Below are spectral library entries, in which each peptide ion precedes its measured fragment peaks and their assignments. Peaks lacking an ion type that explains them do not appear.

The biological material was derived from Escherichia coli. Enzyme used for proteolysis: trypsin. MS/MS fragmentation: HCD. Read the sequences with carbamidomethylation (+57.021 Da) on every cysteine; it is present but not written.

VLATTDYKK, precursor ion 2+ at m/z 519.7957
129.102  40 (y1-H2O),
130.086  13 (y1-NH3),
136.076  7 (immonium Y),
147.113  8 (y1),
173.092  6 (AT internal),
185.165  100 (a2),
213.159  30 (b2),
257.196  4 (y2-H2O),
275.208  8 (y2),
292.166  14 (YK internal),
389.166  14 (ATTD internal),
438.270  8 (y3),
553.297  7 (y4),
654.346  19 (y5),
755.395  25 (y6),
808.414  16 (y7-H2O),
826.431  89 (y7),
939.507  17 (y8)
P(correct): 99%